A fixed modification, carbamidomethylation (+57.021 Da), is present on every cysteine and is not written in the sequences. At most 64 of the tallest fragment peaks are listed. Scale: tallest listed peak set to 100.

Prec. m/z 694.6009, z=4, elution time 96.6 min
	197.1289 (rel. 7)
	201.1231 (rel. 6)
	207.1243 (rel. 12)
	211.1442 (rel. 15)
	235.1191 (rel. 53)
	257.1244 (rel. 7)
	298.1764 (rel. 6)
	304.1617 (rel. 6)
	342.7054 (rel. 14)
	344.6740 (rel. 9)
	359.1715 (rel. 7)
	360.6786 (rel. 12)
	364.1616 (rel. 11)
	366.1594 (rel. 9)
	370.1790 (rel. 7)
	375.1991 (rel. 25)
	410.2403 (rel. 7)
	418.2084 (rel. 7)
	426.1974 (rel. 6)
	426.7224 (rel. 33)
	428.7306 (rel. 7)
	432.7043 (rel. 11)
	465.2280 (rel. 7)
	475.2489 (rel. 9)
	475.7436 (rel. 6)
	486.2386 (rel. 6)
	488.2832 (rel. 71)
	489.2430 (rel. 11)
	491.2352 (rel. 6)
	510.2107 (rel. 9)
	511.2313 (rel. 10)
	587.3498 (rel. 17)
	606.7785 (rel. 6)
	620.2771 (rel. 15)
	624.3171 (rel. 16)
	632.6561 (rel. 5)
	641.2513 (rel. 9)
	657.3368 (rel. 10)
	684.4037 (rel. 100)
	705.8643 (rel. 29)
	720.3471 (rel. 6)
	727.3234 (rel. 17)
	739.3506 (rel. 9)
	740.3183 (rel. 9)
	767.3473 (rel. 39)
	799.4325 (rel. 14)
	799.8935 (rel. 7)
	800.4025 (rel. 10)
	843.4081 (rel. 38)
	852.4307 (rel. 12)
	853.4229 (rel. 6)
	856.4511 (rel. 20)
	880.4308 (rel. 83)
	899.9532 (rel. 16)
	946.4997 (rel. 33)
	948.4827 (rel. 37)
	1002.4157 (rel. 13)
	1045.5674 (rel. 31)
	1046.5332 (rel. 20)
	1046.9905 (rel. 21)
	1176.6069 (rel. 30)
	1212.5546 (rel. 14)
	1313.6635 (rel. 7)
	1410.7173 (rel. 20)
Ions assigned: y2 +ER 304.16, y3 +A 375.20, y4 +L 488.28, y5 +V 587.35, y6 +P 684.40, y6(2+) 342.71, y7 +D 799.43, y8 +F 946.50, y9 +V 1045.57, y10 +M 1176.61, y11 +H 1313.66, y11(2+) 657.34, y12 +P 1410.72, y12(2+) 705.86, y14(2+) +GM 799.89, y15(2+) +S 843.41, y16(2+) +L 899.95, y17(2+) +P 948.48, y17(3+) 632.66, b3 +AGQ 257.12, b5 +PH 491.24, b6 +E 620.28, b7 +F 767.35, b8 +L 880.43, b9(2+) +P 489.24, a7 739.35, a8 852.43, int(PV) 197.13, int(LS) 201.12, int(PH-28) 207.12, int(LP) 211.14, int(PH) 235.12, int(PLS) 298.18, int(PHE) 364.16, int(MPH) 366.16, int(PHMV) 465.23, int(PLSGM) 486.24, int(PHEF) 511.23, int(PHEFL) 624.32, int(PHMVFD) 727.32, y14(2+) 13C 800.40
Candidate peptides:
1. AGQPHEFLPLSGMPHMVFDPVLAER, 0.99
PTMs: none | Calculated mass: 2774.3673 Da | Mass error: +2.6 ppm | Intensity explained: 78% | Bond coverage: 19 of 24 | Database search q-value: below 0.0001 | From protein: Dipeptidyl peptidase IV (dpp4, Q1DEY9) | Taxon: Myxococcus xanthus | Precursor neutral mass: 2774.374 Da

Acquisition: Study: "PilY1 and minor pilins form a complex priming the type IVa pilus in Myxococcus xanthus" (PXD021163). Sample: Myxococcus xanthus DK 1622. Sample details: strain: DK1622 derivative. The digest was prepared with trypsin. For these measurements the instrument was Q Exactive.